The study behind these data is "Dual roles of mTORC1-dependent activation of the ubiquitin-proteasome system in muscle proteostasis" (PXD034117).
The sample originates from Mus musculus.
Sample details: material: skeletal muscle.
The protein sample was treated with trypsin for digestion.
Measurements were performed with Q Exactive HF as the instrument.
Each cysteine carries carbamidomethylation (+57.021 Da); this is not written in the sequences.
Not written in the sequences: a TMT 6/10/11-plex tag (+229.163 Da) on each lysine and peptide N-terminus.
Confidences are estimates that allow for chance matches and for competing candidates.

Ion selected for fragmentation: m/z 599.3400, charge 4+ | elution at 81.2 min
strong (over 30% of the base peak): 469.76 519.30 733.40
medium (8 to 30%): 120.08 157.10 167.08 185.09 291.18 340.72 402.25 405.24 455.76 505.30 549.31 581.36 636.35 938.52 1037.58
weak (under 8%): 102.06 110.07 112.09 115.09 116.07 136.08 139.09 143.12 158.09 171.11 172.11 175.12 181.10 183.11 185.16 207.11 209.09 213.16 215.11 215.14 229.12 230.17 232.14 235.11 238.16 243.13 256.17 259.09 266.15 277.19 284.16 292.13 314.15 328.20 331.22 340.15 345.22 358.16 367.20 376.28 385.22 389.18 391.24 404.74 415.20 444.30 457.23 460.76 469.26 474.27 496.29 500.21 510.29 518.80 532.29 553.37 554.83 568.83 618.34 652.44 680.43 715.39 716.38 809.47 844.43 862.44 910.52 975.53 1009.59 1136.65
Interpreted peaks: 175.12 -> y1; 232.14 -> y2; 345.22 -> y3; 402.25 -> y4; 549.31 -> y5; 636.35 -> y6; 733.40 -> y7; 367.20 -> y7(2+); 862.44 -> y8; 975.53 -> y9; 331.22 -> b1; 444.30 -> b2; 581.36 -> b3; 291.18 -> b3(2+); 680.43 -> b4; 340.72 -> b4(2+); 809.47 -> b5; 405.24 -> b5(2+); 938.52 -> b6; 469.76 -> b6(2+); 1037.58 -> b7; 519.30 -> b7(2+); 1136.65 -> b8; 568.83 -> b8(2+); 158.09 -> y1-NH3; 215.11 -> y2-NH3; 328.20 -> y3-NH3; 385.22 -> y4-NH3; 532.29 -> y5-NH3; 618.34 -> y6-H2O; 715.39 -> y7-H2O; 716.38 -> y7-NH3; 844.43 -> y8-H2O; 460.76 -> b6-H2O(2+); 510.29 -> b7-H2O(2+); 553.37 -> a3; 652.44 -> a4; 910.52 -> a6; 1009.59 -> a7; 143.12 -> internal GL-CO; 157.10 -> internal PS-CO; 167.08 -> internal PS-H2O; 171.11 -> internal GL; 185.09 -> internal PS; 185.16 -> internal VI-CO; 207.11 -> internal SF-CO; 213.16 -> internal VI; 215.14 -> internal IE-CO; 229.12 -> internal VE; 235.11 -> internal SF; 243.13 -> internal IE; 259.09 -> internal EE; 266.15 -> internal VPS-H2O; 284.16 -> internal VPS; 292.13 -> internal SFG; 340.15 -> internal VEE-H2O; 358.16 -> internal VEE; 389.18 -> internal PSFG; 457.23 -> internal VEEV; 102.06 -> Imm-E; 110.07 -> Imm-H; 112.09 -> Imm-R-NH3; 120.08 -> Imm-F; 230.17 -> tag ion
Shortlist:
1) TLHVEEVVPSVIEPSFGLGR | 0.99
Mods: only the fixed ones; Monoisotopic mass: 2393.3158 Da; Mass error: +6.3 ppm; Bonds covered: 17 of 19; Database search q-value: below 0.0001; Precursor neutral mass: 2393.331 Da; Residues the ladder does not order: P9-V11